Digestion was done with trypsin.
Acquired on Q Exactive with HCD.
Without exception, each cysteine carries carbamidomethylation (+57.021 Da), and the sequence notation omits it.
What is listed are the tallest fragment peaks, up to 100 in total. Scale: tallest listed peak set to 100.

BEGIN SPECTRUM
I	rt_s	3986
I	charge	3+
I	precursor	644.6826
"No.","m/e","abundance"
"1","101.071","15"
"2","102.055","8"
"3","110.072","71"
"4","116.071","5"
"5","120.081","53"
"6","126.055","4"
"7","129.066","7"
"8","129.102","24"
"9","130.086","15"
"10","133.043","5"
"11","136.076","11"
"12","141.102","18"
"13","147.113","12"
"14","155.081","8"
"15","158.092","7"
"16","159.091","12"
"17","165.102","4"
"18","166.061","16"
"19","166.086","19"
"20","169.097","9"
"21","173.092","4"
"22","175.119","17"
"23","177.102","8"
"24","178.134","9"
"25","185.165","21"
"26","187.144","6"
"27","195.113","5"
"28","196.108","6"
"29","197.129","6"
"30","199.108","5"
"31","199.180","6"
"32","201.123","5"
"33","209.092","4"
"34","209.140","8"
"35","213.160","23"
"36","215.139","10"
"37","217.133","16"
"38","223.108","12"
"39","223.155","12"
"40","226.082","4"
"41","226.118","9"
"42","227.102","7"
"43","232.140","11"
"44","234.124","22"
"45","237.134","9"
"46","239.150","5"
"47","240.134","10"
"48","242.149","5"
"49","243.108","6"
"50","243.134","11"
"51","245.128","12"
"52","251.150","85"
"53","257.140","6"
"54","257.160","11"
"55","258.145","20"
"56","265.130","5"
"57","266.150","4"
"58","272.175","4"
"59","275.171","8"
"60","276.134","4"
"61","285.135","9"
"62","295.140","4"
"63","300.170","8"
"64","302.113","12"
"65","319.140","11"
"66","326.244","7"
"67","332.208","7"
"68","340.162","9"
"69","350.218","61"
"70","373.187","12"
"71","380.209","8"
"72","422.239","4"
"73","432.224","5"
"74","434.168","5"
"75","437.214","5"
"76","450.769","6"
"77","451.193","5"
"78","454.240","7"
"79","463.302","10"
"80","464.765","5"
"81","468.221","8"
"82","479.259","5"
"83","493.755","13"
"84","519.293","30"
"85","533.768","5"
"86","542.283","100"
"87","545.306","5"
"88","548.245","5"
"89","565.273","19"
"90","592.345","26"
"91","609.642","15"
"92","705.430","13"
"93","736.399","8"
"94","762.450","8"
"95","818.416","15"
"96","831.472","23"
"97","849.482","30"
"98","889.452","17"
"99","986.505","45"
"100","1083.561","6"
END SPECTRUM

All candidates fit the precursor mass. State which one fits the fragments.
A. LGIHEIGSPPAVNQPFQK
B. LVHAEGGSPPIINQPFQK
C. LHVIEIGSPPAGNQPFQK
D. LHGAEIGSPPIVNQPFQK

The peptide is LHVIEIGSPPAGNQPFQK (C).

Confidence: high, 99%
Explained peaks: 147.11: y1, 275.17: y2, 422.24: y3, 519.29: y4, 818.42: y7, 889.45: y8, 986.51: y9, 493.76: y9 2+, 1083.56: y10, 542.28: y10 2+, 251.15: b2, 350.22: b3, 463.30: b4, 592.35: b5, 705.43: b6, 762.45: b7, 849.48: b8, 129.10: y1-H2O, 130.09: y1-NH3, 257.16: y2-H2O, 258.15: y2-NH3, 533.77: y10-NH3 2+, 332.21: b3-H2O, 831.47: b8-H2O, 464.77: b9-H2O 2+, 223.16: a2, 129.07: int(AG), 141.10: int(PA-CO), 169.10: int(PA), 185.17: int(VI-CO), 195.11: int(PP), 209.14: int(HV-CO), 213.16: int(VI), 215.14: int(IE-CO), 217.13: int(PF-CO), 226.12: int(QP), 237.13: int(HV), 243.11: int(NQ), 243.13: int(IE), 245.13: int(PF), 266.15: int(PPA), 276.13: int(FQ), 340.16: int(NQP), 373.19: int(QPF), 437.21: int(PPAGN), 468.22: int(PAGNQ), 479.26: int(HVIE), 565.27: int(PPAGNQ), 101.07: imm(Q), 102.06: imm(E), 110.07: imm(H), 120.08: imm(F)